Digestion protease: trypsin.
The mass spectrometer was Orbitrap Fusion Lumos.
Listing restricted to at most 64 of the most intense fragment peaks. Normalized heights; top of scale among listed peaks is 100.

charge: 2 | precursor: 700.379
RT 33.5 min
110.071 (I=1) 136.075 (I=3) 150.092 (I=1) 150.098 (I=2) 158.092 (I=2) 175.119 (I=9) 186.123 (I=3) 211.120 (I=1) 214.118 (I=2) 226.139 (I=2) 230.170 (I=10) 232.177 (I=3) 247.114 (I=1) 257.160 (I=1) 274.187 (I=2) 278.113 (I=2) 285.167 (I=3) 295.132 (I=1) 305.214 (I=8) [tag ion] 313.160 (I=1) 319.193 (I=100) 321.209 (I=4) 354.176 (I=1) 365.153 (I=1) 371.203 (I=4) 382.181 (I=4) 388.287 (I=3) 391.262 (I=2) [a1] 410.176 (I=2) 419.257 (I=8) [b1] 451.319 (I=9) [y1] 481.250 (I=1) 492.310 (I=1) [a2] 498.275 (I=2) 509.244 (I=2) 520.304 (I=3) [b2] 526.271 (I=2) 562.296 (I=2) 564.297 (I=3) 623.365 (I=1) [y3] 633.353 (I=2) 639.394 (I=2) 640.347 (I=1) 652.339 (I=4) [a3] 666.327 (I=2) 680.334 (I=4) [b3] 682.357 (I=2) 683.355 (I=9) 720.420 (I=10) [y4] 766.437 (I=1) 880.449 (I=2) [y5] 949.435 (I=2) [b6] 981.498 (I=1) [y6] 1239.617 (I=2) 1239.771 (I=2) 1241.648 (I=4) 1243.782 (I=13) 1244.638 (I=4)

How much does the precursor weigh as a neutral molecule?
Taking the proton mass 1.00728 off the m/z and then multiplying by 2 gives 1398.743 Da.

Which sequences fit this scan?
[TMTpro]-NTC[Carbamidomethyl]PGDK[TMTpro] (prob. 0.99)

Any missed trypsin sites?
Zero.

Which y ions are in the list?
y1, y3, y4, y5 and y6.